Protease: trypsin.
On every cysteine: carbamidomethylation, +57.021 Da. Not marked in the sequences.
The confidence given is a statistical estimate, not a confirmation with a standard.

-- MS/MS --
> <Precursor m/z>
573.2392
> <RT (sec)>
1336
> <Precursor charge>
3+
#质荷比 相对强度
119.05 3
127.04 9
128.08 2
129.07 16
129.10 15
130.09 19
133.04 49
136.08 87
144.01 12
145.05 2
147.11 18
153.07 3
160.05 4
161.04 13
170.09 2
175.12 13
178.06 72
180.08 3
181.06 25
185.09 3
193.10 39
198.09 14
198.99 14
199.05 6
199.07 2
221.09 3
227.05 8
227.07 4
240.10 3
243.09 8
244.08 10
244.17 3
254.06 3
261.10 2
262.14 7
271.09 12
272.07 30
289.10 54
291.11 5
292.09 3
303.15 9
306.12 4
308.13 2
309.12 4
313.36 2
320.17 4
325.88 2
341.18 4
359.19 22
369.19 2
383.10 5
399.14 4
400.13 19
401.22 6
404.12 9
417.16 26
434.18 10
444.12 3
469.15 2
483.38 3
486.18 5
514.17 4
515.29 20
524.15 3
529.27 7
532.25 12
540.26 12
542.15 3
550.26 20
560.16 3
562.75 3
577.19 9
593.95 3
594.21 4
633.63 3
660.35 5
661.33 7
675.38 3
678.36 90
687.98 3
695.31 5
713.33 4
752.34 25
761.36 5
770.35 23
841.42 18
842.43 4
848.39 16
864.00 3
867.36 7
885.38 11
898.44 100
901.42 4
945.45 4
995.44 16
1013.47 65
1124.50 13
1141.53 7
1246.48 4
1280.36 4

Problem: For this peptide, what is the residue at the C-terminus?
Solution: Lysine, symbol K.

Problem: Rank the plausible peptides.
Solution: CQQCQDGYYRPDK
How sure: firm, 99%
Runners-up: n/a

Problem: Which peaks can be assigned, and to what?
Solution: y1-H2O (129.10) | y1-NH3 (130.09) | a1 (133.04) | Y immonium (136.08) | y1 (147.11) | internal-GY-CO (193.10) | internal-GY (221.09) | a2 (261.10) | y2 (262.14) | b2-H2O (271.09) | b2-NH3 (272.07) | b2 (289.10) | internal-YR (320.17) | y3-H2O (341.18) | y3 (359.19) | internal-RPD (369.19) | b3-H2O (399.14) | b3-NH3 (400.13) | internal-CQD (404.12) | b3 (417.16) | y4 (515.29) | internal-YRPD (532.25) | internal-GYYR (540.26) | b4-NH3 (560.16) | y9-NH3++ (562.75) | b4 (577.19) | y5-H2O (660.35) | y5-NH3 (661.33) | y5 (678.36) | y6 (841.42) | y7 (898.44) | y8 (1013.47) | y9-NH3 (1124.50) | y9 (1141.53)